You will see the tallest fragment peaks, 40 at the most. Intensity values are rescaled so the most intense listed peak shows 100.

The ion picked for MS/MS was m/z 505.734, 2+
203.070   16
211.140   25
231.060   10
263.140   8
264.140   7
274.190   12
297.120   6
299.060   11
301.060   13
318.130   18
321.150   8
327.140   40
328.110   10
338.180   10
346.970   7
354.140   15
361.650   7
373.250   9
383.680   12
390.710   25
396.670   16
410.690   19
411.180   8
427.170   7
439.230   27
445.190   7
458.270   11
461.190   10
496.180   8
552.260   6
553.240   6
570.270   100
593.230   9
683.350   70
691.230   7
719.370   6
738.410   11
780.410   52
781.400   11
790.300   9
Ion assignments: a2 at 203.070, b2 at 231.060, y2-NH3 at 321.150, b3 at 328.110, y2 at 338.180, y6^2 at 390.710, y3 at 439.230, y4-H2O at 552.260, y4-NH3 at 553.240, y4 at 570.270, y5 at 683.350, y6 at 780.410
Suggested sequence: DDPLMTYR - almost certain
Mods: none
Calculated monoisotopic mass: 1009.4539 Da
Specificity: one end was not made by the enzyme
Order not fixed by the main ion series: Y7-R8

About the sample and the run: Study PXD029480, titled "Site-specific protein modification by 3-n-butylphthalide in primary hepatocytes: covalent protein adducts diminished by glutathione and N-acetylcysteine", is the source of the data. Species: Rattus norvegicus. Digestion: trypsin. Which instrument? Q Exactive HF-X.